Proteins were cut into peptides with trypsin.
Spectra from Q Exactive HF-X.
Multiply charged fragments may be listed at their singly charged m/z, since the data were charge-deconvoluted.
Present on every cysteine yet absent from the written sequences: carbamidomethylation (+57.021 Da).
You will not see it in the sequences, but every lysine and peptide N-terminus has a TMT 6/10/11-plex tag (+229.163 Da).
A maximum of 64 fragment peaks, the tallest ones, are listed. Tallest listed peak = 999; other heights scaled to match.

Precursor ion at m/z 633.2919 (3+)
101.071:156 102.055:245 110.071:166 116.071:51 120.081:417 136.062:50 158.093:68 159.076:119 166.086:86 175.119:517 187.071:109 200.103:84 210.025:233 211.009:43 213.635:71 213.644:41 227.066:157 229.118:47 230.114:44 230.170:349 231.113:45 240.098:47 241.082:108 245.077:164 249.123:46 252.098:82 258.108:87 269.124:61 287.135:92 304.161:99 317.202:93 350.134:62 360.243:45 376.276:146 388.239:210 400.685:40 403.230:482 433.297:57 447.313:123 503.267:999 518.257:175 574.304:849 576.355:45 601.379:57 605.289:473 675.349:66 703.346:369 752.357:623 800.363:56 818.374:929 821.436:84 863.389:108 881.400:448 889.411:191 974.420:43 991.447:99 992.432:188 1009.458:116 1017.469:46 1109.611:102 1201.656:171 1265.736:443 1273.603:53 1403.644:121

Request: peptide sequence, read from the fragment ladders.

Neutral mass 1896.854 Da (precursor m/z 633.2919, 3+).

y fragments, read from the C-terminus, starting with one water and one proton (19.018):
y1 175.119: +156.101 = R
y2 304.161: +129.042 = E
y3 403.230: +99.069 = V
y4 518.257: +115.027 = D
y5 605.289: +87.032 = S
y6 752.357: +147.068 = F
y7 881.400: +129.043 = E
y8 1009.458: +128.058 = Q
Spacing between the final y ion and MH+: 888.40 = an open gap

Series: b; read from: N-terminus; start: a proton (1.007):
b1 317.202: +316.195 = S with the terminal +229.16
b2 388.239: +71.037 = A
b3 503.267: +115.028 = maybe D
b4 574.304: +71.037 = A
b5 703.346: +129.042 = E
b6 818.374: +115.028 = D
b7 889.411: +71.037 = A
b8 1017.469: +128.058 = Q

These singly charged ions give only part of the sequence: SA[115.028 Da]AEDAQEFSDVER.

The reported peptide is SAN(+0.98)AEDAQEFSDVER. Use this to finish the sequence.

115.028: N(+0.98), 115.027 by calculation
The peptide's calculated mass is 1896.854 Da.

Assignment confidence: very high, 99%
Marked peaks:
- immonium Q, 101.071
- immonium E, 102.055
- immonium F, 120.081
- y1-NH3, 158.093
- int AN(+0.98)-CO, 159.076
- y1, 175.119
- int AN(+0.98), 187.071
- int AQ, 200.103
- int ED-H2O, 227.066
- int VE, 229.118
- int QE-CO, 230.114
- whole tag, 230.170
- int QE-H2O, 240.098
- int ED, 245.077
- int QE, 258.108
- y2-NH3, 287.135
- y2, 304.161
- b1, 317.202
- int FSD, 350.134
- a2, 360.243
- b2, 388.239
- y3, 403.230
- b3, 503.267
- y4, 518.257
- b4, 574.304
- y5, 605.289
- a5, 675.349
- b5, 703.346
- y6, 752.357
- b6-H2O, 800.363
- b6, 818.374
- y7-H2O, 863.389
- y7, 881.400
- b7, 889.411
- y8-H2O, 991.447
- y8-NH3, 992.432
- y8, 1009.458
- b8, 1017.469